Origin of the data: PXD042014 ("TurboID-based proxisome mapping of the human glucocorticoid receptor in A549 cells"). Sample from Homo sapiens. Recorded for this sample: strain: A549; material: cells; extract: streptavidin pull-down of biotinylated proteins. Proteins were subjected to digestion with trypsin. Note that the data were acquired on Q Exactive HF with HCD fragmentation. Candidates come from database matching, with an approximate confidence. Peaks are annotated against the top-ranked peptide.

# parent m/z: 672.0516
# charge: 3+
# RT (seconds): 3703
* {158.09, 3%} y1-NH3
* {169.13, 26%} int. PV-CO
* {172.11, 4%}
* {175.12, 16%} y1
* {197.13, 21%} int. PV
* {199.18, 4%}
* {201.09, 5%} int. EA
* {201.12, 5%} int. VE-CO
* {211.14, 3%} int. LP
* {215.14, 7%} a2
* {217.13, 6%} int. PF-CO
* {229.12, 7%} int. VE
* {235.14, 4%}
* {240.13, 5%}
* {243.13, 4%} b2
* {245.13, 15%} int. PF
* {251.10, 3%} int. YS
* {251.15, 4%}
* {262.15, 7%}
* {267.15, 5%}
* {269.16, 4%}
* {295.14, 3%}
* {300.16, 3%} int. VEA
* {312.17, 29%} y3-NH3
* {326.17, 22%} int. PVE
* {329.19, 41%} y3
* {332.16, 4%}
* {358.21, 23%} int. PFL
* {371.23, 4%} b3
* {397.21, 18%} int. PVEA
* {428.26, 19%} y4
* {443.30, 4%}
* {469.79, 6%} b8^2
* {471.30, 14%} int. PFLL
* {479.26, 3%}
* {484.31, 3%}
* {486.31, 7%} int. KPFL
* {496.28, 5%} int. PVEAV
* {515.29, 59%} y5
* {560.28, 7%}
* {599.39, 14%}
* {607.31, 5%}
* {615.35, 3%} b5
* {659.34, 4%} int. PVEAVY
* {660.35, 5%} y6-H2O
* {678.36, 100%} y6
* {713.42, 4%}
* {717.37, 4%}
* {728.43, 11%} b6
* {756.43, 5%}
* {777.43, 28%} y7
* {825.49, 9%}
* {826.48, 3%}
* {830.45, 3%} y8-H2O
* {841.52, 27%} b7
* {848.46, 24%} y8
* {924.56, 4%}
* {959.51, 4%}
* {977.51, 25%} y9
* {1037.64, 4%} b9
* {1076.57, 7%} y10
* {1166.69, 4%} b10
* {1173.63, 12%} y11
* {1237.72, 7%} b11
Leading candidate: LEKPFLLPVEAVYSVPGR (confident)
Modified residues: none
Elemental formula: C96H152N22O25
Error: +1.5 ppm
Taxon: Homo sapiens
Measured neutral mass: 2013.133 Da
Cleavage: one end was not made by the enzyme
Order not fixed by the main ion series: L1-E2, P4-F5, P16-G17